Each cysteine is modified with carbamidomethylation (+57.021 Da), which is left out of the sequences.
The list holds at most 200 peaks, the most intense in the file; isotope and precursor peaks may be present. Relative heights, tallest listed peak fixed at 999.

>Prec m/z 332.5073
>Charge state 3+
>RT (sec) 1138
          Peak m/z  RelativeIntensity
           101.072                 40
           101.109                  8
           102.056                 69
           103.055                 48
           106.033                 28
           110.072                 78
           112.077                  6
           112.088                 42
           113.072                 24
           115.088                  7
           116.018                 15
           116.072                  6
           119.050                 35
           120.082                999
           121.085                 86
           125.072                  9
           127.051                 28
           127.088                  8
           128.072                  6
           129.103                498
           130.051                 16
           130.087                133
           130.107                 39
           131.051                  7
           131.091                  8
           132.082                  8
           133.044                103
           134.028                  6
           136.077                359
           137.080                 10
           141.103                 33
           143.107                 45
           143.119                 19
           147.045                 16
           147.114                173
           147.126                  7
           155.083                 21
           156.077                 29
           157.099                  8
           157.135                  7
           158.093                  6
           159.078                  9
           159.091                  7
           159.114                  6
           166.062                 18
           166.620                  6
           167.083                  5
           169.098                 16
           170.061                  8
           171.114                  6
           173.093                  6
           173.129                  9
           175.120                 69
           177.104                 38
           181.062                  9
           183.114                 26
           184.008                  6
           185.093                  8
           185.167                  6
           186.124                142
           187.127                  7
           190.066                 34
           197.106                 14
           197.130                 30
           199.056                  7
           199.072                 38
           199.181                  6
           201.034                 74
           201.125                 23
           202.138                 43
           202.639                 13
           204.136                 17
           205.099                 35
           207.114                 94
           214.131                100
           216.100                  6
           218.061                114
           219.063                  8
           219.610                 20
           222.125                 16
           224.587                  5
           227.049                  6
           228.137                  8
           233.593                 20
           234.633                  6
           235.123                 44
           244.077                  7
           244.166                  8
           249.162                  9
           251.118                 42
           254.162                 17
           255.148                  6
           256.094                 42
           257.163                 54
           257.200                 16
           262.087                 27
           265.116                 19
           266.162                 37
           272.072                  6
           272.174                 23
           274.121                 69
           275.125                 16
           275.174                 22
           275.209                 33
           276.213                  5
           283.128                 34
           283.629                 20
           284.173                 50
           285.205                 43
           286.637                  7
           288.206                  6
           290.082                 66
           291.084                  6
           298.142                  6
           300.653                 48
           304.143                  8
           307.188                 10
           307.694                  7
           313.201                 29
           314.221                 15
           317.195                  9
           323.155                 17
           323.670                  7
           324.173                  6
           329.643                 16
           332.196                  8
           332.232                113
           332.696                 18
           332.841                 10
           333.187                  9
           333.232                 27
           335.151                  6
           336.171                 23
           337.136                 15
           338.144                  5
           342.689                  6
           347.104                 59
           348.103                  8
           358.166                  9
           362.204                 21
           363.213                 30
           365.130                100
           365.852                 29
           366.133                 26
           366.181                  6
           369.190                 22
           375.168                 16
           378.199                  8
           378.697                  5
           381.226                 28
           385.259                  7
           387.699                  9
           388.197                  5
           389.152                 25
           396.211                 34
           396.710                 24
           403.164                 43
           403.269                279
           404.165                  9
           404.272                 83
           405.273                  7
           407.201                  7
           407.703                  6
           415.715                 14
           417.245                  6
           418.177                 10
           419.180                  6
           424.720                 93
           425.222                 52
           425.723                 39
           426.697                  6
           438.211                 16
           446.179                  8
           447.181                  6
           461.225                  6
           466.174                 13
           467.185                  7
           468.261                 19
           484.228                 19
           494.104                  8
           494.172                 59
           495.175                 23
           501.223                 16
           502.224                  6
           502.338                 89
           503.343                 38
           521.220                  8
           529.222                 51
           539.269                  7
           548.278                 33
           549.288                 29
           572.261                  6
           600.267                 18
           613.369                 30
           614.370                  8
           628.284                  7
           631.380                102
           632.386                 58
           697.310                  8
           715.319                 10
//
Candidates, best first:
  FGCQ[+0.9840]VAGKK: confident, 99%
PTMs: deamidation on Q4 | Chemical formula: C43H70N12O13S | Calculated monoisotopic mass: 994.4906 Da | Mass error: +9.5 ppm | Bond coverage: 8 of 8 | Protein match: Ketohexokinase (KHK, P50053) | Taxon: Homo sapiens | Neutral mass: 994.500 Da
Peak annotations: 120.082 -> Imm-F, 129.103 -> y1-18, 403.269 -> y4, 147.114 -> y1, 130.087 -> y1-17, 133.044 -> Imm-C(cam), 631.380 -> y6, 365.130 -> b3, 424.720 -> y8(2+), 502.338 -> y5, 121.085 -> Imm-F+i, 404.272 -> y4+i, 494.172 -> b4, 347.104 -> internal GCQ[+0.9840], 632.386 -> y6+i, 257.163 -> internal AGK, 425.222 -> y8(2+)+i, 202.138 -> y4(2+), 425.723 -> y8(2+)+2i, 130.107 -> y1-18+i, 503.343 -> y5+i, 177.104 -> a2, 205.099 -> b2, 396.211 -> y7(2+), 275.209 -> y2, 366.133 -> b3+i, 389.152 -> internal CQ[+0.9840]V, 396.710 -> y7(2+)+i, 495.175 -> b4+i, 257.200 -> y2-18, 337.136 -> a3, 314.221 -> y3-18, 202.639 -> y4(2+)+i, 387.699 -> y7-17(2+), 101.109 -> Imm-K, 228.137 -> internal VAG, 131.091 -> y1-17+i, 405.273 -> y4+2i, 385.259 -> y4-18, 166.620 -> y3(2+), 388.197 -> y7-17(2+)+i, 276.213 -> y2+i

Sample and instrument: In terms of species, the sample is from Homo sapiens. Recorded for this sample: method: Q Exactive, LC-MS/MS. Protein cleavage by trypsin. Fragmentation = HCD.